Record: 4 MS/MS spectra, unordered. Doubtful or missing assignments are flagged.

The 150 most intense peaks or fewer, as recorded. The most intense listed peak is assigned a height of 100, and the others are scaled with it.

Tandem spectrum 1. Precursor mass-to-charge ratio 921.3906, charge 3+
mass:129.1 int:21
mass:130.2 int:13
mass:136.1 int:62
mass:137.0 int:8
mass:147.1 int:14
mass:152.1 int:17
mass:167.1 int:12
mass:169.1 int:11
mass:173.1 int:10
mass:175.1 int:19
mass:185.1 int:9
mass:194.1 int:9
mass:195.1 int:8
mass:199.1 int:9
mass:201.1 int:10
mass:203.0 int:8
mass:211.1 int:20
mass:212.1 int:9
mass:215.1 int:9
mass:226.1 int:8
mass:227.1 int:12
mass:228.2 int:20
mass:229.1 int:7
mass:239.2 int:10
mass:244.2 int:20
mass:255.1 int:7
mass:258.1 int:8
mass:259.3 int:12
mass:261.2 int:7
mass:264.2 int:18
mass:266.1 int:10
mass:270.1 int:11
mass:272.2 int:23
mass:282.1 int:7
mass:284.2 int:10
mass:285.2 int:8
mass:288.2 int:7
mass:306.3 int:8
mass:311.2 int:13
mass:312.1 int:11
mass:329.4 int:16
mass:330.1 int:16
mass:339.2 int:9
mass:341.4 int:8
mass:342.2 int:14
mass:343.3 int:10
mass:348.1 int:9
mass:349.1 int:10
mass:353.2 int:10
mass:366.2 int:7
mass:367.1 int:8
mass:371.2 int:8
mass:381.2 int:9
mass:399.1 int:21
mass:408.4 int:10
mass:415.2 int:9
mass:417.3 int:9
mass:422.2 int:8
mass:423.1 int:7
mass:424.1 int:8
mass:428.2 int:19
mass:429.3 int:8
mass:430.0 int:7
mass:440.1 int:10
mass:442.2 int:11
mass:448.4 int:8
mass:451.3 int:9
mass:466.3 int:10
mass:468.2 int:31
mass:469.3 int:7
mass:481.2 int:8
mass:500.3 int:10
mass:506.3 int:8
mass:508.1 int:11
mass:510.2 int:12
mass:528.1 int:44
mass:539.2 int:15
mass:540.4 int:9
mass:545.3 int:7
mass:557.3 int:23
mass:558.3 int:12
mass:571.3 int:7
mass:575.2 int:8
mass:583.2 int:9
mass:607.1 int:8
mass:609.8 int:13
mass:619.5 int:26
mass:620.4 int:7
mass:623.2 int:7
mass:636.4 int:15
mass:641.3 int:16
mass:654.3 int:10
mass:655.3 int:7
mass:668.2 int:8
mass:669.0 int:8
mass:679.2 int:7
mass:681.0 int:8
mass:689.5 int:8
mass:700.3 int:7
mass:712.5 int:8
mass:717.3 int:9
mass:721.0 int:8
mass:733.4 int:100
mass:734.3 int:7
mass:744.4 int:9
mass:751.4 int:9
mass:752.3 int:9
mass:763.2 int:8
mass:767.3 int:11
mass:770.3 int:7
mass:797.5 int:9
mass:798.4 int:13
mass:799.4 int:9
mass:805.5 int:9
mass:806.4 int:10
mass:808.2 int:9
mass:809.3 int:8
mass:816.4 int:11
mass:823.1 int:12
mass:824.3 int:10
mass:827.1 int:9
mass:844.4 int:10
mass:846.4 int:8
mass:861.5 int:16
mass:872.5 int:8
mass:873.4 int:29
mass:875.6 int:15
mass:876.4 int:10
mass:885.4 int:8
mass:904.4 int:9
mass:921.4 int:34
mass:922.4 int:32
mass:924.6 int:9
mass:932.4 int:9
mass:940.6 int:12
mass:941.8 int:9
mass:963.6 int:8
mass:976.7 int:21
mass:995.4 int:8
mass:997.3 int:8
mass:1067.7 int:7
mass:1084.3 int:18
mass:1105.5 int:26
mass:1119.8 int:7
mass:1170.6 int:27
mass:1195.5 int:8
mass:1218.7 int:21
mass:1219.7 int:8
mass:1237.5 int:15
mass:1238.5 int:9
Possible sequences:
1. VQTASSIEVGVEEPAS[Phospho]SDS[Phospho]GDERPR | very low
2. VQTASSIEVGVEEPASS[Phospho]DS[Phospho]GDERPR | very low
3. VQTASSIEVGVEEPAS[Phospho]S[Phospho]DSGDERPR | very low
Protein match: Serine/threonine-protein kinase WNK2 (Wnk2, Q3UH66)
Assignments (first sequence): y4 557.3, y2 272.2, b2 228.2, b2-NH3 211.1, y1 175.1, y7-H3PO4 or b8-H2O 798.4, b3-H2O 311.2, b8 816.4, y5-H2O 654.3, y12++ 717.3, y16++ 924.6, y2-NH3 255.1

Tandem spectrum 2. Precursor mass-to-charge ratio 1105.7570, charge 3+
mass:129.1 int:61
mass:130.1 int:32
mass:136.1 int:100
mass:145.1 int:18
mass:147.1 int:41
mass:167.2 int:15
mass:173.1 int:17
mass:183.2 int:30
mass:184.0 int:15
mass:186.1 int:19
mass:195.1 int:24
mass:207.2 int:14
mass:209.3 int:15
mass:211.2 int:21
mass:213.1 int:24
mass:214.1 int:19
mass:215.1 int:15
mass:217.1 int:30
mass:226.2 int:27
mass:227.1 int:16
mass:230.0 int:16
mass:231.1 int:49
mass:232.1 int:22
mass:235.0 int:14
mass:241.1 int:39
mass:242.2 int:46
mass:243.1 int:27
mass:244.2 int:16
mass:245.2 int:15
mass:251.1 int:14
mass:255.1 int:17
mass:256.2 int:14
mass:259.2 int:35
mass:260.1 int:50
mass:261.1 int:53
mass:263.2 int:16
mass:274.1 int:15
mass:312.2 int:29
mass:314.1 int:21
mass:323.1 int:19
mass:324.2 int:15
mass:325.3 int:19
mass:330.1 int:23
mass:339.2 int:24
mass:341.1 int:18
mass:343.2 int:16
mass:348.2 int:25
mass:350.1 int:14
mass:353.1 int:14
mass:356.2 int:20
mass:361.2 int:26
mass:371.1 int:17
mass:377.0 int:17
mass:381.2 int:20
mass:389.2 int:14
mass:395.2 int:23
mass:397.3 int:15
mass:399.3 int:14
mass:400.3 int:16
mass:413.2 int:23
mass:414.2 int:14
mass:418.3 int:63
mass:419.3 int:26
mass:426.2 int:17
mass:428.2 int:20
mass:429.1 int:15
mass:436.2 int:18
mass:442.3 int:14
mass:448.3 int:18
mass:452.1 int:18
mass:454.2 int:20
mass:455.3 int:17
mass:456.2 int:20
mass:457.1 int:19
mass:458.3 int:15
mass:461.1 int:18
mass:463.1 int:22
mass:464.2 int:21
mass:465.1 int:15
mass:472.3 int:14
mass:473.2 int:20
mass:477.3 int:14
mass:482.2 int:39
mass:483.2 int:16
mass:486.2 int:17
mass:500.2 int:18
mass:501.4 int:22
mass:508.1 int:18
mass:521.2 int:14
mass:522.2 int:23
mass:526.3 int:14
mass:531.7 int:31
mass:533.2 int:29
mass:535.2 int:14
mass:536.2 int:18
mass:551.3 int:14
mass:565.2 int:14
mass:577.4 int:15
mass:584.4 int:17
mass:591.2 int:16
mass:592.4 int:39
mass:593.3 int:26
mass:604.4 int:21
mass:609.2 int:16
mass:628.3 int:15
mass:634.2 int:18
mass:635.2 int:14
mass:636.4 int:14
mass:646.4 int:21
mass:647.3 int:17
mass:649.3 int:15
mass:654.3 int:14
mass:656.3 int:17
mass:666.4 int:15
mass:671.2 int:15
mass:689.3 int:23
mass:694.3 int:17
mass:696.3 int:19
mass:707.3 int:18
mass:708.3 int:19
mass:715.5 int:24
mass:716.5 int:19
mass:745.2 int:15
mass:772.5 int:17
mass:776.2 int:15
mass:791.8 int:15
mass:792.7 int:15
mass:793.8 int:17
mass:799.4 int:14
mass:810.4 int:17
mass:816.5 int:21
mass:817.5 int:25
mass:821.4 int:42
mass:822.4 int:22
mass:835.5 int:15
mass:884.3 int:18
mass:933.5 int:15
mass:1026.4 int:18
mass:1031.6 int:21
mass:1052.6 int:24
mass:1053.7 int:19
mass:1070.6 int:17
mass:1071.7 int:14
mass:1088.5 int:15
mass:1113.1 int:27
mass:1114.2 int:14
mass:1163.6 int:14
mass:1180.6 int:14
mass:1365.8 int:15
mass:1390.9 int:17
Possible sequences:
1. EEDGS[Phospho]FDYS[Phospho]DEDNKPLQGSQTS[Phospho]LDGTIK | very low
2. EEDGS[Phospho]FDYSDEDNKPLQGS[Phospho]QTS[Phospho]LDGTIK | very low
3. EEDGSFDYS[Phospho]DEDNKPLQGS[Phospho]QTS[Phospho]LDGTIK | very low
4. EEDGSFDY[Phospho]SDEDNKPLQGS[Phospho]QTS[Phospho]LDGTIK | very low
Assignments (first sequence): immonium Y 136.1, y4 418.3, y1-H2O 129.1, y2 260.1, a2 231.1, y2-H2O 242.2, y1 147.1, b2-H2O 241.1, b2 259.2, y5 533.2, y3 361.2, y8-H3PO4 816.5, y6 646.4, b5-H3PO4 500.2, y4-H2O 400.3, b6 745.2, b19-H3PO4++ or y11-H3PO4 1088.5

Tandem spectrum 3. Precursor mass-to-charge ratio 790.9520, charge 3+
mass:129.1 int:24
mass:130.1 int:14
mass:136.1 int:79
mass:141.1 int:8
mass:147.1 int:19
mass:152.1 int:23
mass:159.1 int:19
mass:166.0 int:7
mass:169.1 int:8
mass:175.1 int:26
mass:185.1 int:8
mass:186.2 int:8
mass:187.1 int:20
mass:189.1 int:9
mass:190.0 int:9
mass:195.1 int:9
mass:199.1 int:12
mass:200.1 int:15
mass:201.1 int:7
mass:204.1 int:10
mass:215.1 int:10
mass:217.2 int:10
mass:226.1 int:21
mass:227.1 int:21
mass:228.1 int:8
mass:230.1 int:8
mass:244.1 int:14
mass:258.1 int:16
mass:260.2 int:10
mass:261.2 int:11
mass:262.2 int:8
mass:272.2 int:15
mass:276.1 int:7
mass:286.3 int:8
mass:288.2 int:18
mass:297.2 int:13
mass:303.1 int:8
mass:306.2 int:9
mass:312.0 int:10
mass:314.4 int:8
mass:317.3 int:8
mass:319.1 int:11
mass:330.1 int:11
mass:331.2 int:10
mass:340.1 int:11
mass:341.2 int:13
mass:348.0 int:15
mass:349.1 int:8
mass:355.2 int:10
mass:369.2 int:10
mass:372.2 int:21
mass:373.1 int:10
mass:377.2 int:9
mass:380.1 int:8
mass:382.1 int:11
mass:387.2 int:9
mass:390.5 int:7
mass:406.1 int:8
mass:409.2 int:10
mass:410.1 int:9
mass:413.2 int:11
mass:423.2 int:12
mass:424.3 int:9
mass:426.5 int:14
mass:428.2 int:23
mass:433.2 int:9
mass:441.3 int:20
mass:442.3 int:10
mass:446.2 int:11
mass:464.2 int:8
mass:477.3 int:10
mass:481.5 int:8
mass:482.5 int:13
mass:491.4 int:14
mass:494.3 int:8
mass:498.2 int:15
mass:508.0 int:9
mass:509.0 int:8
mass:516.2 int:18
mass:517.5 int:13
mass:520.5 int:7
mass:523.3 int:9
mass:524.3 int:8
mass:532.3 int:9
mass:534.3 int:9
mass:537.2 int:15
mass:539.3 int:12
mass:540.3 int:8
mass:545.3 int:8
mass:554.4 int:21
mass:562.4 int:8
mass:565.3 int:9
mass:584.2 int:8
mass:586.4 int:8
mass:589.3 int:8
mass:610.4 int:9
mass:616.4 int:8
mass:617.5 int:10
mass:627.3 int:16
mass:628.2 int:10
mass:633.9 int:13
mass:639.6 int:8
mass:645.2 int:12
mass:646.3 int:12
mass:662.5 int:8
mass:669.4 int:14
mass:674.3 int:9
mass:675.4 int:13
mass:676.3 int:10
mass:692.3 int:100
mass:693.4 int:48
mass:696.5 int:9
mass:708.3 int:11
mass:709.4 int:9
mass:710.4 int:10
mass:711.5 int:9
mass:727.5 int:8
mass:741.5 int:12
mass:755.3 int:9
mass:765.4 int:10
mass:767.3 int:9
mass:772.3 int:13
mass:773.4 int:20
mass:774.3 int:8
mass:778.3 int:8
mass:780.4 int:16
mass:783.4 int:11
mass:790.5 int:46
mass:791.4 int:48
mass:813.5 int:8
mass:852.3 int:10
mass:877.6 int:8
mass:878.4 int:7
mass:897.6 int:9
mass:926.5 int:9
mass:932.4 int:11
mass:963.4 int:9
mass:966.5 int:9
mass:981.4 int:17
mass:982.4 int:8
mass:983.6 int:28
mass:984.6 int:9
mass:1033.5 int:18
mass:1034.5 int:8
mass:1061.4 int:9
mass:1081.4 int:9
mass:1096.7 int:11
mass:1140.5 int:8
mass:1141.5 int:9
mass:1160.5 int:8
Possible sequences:
1. SESHGES[Phospho]SS[Phospho]ELGEQDLS[Phospho]PQK | low
2. SESHGESS[Phospho]S[Phospho]ELGEQDLS[Phospho]PQK | low
3. SESHGES[Phospho]S[Phospho]SELGEQDLS[Phospho]PQK | very low
Protein match: NAC-alpha domain-containing protein 1 (Nacad, Q5SWP3)
Assignments (first sequence): y9-H3PO4 983.6, y3 372.2, y5-H3PO4 554.4, y1 147.1, b6 627.3, b5 498.2, y6-H3PO4 669.4, y4 539.3, b8-H3PO4 783.4, b2 217.2, y9 1081.4, y6 767.3, b12++ 674.3, y8-H3PO4 926.5, y9-H3PO4 isotope 984.6, a2 189.1, y11++ 662.5, a3 276.1

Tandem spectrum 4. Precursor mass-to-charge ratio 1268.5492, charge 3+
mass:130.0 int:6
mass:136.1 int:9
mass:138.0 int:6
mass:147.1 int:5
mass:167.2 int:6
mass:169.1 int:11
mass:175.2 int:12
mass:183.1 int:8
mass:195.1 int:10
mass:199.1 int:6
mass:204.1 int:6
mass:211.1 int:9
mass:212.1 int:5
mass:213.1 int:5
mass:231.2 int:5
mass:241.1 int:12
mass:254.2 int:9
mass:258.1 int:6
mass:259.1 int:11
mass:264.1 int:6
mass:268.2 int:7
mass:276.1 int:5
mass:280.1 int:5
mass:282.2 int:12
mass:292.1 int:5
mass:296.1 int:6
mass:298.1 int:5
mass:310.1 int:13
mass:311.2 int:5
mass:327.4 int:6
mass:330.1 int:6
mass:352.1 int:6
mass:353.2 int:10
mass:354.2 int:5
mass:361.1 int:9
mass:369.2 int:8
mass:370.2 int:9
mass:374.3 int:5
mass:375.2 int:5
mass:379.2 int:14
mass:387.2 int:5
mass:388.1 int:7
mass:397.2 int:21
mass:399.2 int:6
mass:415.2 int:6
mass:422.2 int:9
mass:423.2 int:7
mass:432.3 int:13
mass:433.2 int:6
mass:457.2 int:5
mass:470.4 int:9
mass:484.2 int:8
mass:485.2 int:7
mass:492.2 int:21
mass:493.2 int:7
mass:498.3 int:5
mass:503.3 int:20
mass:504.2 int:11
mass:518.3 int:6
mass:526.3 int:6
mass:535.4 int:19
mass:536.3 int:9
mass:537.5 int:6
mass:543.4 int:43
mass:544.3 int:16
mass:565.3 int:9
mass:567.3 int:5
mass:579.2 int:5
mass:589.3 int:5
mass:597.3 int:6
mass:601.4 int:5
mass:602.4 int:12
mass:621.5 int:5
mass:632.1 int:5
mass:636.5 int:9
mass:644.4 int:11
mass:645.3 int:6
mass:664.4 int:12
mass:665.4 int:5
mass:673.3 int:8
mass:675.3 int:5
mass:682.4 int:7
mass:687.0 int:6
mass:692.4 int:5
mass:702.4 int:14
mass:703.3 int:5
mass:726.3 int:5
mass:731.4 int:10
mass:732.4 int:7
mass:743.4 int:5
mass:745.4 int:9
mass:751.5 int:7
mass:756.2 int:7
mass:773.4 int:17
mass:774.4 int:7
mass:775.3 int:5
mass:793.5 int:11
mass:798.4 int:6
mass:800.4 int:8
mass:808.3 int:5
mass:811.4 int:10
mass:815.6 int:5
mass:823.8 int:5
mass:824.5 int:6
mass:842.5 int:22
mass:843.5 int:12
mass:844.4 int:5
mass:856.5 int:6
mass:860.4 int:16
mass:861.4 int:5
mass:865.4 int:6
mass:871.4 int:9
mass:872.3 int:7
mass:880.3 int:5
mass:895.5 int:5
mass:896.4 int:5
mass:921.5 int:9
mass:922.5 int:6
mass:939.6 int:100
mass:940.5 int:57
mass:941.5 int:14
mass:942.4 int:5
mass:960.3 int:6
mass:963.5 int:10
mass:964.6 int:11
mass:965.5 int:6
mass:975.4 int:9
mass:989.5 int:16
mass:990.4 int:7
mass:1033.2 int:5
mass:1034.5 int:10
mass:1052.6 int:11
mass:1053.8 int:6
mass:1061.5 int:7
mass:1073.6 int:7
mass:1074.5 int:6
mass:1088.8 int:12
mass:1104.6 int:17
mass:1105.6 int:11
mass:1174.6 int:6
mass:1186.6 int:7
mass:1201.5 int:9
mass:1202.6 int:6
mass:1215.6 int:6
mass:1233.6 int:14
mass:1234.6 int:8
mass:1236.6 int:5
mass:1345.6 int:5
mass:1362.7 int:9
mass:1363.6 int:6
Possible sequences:
1. GHDLS[Phospho]PLASDILTNTS[Phospho]GSMDEGDDYLPPTTPAVEK | very low
2. GHDLS[Phospho]PLASDILT[Phospho]NTSGSMDEGDDYLPPTTPAVEK | very low
3. GHDLS[Phospho]PLASDILTNTSGS[Phospho]MDEGDDYLPPTTPAVEK | very low
4. GHDLS[Phospho]PLASDILTNT[Phospho]SGSMDEGDDYLPPTTPAVEK | very low
Protein match: Microtubule-associated protein 2 (Map2, P20357)
Assignments (first sequence): y9 939.6, y9 isotope 940.5, y5 543.4, y8 842.5, b5-H3PO4 492.2, b8-H3PO4 773.4, y5 isotope 544.3, b9-H3PO4 860.4, b7-H3PO4 702.4, b3 310.1, y8 isotope 843.5, a3 282.2, y6 644.4, y10 1052.6, y2-NH3 259.1, b2 195.1, immonium Y 136.1, y9-H2O 921.5, y9++ 470.4, y7 745.4, b8 871.4, b10-H3PO4 975.4, b7 800.4, b8-H3PO4 isotope 774.4, b5-H3PO4 isotope 493.2, b11 1186.6, b10 1073.6, a2 167.2, y6 isotope 645.3, y11 1215.6, y9-H2O isotope 922.5, y2 276.1, y3 375.2, b9-H3PO4 isotope 861.4, b7-H3PO4 isotope 703.3, b12-H3PO4++ 601.4, b6-H3PO4 589.3, y1 147.1

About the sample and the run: This sample is of Mus musculus origin. Acquired on Orbitrap Fusion Lumos. Low-resolution MS/MS; allow 0.5 m/z on fragment masses.